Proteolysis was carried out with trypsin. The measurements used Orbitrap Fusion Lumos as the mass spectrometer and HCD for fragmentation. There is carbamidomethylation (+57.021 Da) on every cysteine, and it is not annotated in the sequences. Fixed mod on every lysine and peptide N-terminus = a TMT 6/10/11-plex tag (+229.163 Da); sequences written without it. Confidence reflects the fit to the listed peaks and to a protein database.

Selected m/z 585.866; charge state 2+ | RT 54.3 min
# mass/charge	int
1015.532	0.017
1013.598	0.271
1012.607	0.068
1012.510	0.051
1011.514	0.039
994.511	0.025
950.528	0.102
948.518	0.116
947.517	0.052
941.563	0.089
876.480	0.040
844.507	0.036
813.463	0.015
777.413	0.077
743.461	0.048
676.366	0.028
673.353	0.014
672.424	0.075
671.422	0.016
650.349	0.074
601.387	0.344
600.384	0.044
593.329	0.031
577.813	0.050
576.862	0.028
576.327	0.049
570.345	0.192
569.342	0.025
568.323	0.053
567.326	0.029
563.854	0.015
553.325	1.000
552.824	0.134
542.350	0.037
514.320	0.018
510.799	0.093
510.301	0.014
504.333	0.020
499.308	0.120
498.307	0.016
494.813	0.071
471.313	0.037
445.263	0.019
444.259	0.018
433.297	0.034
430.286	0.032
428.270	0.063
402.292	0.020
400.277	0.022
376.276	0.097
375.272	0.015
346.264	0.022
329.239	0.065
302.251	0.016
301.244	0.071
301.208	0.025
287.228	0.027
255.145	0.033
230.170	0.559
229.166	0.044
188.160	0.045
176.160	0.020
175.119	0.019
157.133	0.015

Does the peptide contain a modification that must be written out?
No, there is none to report.

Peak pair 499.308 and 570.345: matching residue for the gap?
The gap is 71.037, which matches alanine (A), residue mass 71.037.

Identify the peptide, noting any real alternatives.
1. PTAAPQK (99%)

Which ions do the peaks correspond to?
- cleaved tag, 230.170
- y1, 376.276
- a2, 400.277
- b2, 428.270
- a3, 471.313
- b3, 499.308
- y2, 504.333
- a4, 542.350
- b4, 570.345
- precursor-H2O^2+, 576.862
- y3, 601.387
- y4, 672.424
- y5, 743.461
- y6, 844.507

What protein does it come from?
Sulfite reductase [ferredoxin] (sir, P30008), residues 3 to 9 (other genes whose proteins hold it: 1).

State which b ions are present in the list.
b2, b3 and b4.